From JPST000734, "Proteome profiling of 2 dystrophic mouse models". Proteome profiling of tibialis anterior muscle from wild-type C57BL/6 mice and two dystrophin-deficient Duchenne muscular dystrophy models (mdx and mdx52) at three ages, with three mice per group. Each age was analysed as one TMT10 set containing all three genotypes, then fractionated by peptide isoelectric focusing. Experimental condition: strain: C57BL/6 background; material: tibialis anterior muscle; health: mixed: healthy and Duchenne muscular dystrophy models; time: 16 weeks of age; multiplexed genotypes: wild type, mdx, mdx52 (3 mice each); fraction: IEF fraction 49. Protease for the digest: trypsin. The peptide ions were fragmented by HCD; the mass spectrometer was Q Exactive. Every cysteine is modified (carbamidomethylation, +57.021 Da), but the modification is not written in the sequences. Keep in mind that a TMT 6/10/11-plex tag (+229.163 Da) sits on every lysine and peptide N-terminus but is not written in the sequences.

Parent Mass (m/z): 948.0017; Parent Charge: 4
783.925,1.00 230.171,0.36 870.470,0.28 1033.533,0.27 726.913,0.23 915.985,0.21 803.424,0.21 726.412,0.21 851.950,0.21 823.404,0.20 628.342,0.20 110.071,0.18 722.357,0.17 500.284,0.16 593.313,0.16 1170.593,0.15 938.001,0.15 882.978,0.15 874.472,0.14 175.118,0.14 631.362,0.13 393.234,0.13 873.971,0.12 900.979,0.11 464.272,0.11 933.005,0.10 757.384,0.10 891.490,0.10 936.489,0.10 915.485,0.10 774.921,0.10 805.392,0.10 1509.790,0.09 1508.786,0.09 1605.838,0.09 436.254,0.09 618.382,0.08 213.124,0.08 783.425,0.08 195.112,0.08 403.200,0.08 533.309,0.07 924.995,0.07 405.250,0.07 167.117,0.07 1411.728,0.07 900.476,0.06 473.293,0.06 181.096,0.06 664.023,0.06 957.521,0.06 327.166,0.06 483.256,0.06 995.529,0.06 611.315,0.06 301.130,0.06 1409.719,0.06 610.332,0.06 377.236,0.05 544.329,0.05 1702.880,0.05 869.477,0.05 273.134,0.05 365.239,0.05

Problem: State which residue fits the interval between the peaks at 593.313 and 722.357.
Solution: Gap: 129.044 | Match: glutamate (E) | Residue mass: 129.043

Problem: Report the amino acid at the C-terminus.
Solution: Arginine (R).

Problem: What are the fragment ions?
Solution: 175.118 [y1] | 500.284 [y4] | 628.342 [y5] | 757.384 [y6] | 870.470 [y7] | 1033.533 [y8] | 1170.593 [y9] | 1411.728 [y11] | 1508.786 [y12] | 1605.838 [y13] | 803.424 [y13++] | 1702.880 [y14] | 851.950 [y14++] | 900.476 [y15++] | 393.234 [b1] | 464.272 [b2] | 593.313 [b3] | 722.357 [b4] | 823.404 [b5] | 936.489 [b6] | 726.412 [b9++] | 783.925 [b10++] | 882.978 [b12++] | 995.529 [b14++] | 483.256 [y4-NH3] | 610.332 [y5-H2O] | 611.315 [y5-NH3] | 805.392 [b5-H2O] | 774.921 [b10-H2O++] | 873.971 [b12-H2O++] | 938.001 [b13-H2O++] | 365.239 [a1] | 167.117 [int. PP-CO] | 195.112 [int. PP] | 273.134 [int. HY-CO] | 301.130 [int. HY] | 327.166 [int. PTQ] | 405.250 [int. PPPL] | 436.254 [int. PPLQ] | 473.293 [int. KD] | 533.309 [int. PPPLQ] | 544.329 [int. AKD] | 631.362 [int. SAKD] | 110.071 [immonium H] | 230.171 [tag ion] | 726.913 [b9++ M+1] | 874.472 [b12-H2O++ M+1] | 900.979 [y15++ M+1] | 1509.790 [y12 M+1]

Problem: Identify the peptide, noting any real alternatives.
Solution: YAEETLSAKDPTQPPPPPLQHYLEQPVER, probability 99%

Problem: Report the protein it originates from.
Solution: Obscurin (Obscn, A2AAJ9), residues 6756 to 6784.